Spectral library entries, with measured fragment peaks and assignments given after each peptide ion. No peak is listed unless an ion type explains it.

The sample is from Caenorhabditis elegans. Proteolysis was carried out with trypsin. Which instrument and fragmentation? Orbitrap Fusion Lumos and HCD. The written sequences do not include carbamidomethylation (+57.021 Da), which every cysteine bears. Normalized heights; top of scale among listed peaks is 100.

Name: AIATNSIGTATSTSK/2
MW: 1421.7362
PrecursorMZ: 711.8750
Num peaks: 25
157.134 38 a2
173.093 4 internal AT
185.129 36 b2
202.083 6 internal NS
234.146 6 y2
256.167 20 b3
335.195 8 y3
374.169 5 internal ATNS
422.223 10 y4
523.273 18 y5
540.277 5 b6-H2O
558.287 5 b6
594.309 10 y6
611.300 5 y13-NH3 2+
695.362 17 y7
734.370 13 y8-H2O
752.384 100 y8
865.469 29 y9
952.502 34 y10
1048.542 6 y11-H2O
1049.514 6 y11-NH3
1066.544 30 y11
1167.593 36 y12
1221.601 10 y13-NH3
1238.624 34 y13
Probability correct: 0.99

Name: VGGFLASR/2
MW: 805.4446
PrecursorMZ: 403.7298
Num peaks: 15
120.081 13 F immonium
129.102 7 a2
157.097 9 b2
158.093 5 y1-NH3
175.119 25 y1
214.119 7 b3
262.119 8 internal GGF
262.152 5 y2
316.163 5 y3-NH3
333.190 24 y3
446.273 29 y4
593.343 8 y5
650.365 31 y6
690.359 4 y7-NH3
707.385 100 y7
Probability correct: 0.99

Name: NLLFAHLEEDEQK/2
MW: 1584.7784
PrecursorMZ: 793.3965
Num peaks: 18
129.102 28 y1-H2O
147.113 21 y1
200.140 100 a2
228.135 90 b2
258.146 23 y2-NH3
275.174 16 y2
341.221 89 b3
372.180 17 internal LEE
386.210 16 y3-H2O
404.221 20 y3
679.843 25 y11 2+
777.340 22 y6
890.417 43 y7
1027.479 60 y8
1098.513 42 y9
1182.593 22 b10
1245.577 79 y10
1358.688 23 y11
Probability correct: 0.99

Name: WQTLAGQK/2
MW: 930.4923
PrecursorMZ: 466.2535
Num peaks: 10
129.103 18 y1-H2O
147.113 12 y1
159.092 30 W immonium
298.121 11 b2-NH3
332.196 6 y3
403.234 17 y4
516.322 8 y5
617.366 100 y6
728.400 30 y7-NH3
745.426 13 y7
Probability correct: 0.99

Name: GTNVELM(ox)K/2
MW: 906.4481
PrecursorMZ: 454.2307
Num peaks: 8
129.103 69 y1-H2O
147.113 50 y1
159.076 57 b2
294.151 59 y2
407.239 97 y3
518.273 88 y4-H2O
536.283 100 y4
749.393 73 y6
Probability correct: 0.99